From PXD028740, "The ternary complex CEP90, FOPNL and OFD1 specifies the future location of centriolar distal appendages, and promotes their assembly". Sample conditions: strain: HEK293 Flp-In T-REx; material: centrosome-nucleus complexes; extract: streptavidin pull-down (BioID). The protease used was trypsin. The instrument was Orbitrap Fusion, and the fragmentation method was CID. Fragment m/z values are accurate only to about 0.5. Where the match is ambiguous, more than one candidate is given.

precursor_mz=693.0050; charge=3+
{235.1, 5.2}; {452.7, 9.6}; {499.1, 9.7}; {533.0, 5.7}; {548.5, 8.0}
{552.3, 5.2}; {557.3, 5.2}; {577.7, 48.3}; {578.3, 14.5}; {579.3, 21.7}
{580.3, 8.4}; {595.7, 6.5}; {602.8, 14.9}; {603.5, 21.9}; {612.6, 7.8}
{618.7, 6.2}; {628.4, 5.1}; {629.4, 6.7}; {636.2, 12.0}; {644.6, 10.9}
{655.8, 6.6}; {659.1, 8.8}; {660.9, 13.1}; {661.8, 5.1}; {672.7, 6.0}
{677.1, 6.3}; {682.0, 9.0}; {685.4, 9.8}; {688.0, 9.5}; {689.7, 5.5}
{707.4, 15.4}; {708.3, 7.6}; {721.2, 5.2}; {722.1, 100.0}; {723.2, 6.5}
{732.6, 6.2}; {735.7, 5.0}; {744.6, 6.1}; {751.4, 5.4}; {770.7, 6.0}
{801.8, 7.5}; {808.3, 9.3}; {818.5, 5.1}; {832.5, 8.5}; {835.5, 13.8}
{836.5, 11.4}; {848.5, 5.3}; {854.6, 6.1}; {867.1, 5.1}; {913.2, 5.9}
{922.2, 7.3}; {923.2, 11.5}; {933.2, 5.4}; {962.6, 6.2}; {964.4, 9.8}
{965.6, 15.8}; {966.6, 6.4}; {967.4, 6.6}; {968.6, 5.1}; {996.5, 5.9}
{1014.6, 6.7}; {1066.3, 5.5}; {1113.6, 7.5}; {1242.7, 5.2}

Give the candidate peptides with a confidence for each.
FSEVKPAGPTVEQQGEM[+15.9949]AR 99%

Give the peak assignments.
| m/z | ion |
|---|---|
| 579.3 | y5+ |
| 965.6 | y18++ |
| 707.4 | y6+ |
| 835.5 | y7+ |
| 964.4 | y8+ |
| 499.1 | b10-H2O++ |
| 808.3 | y15++ |
| 580.3 | y5+ isotope |
| 708.3 | y6+ isotope |
| 1113.6 | b11+ |
| 922.2 | y17++ |
| 1014.6 | b10+ |
| 1242.7 | b12+ |
| 557.3 | b11++ |
| 235.1 | b2+ |

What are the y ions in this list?
y5, y6, y7, y8, y15, y17 and y18.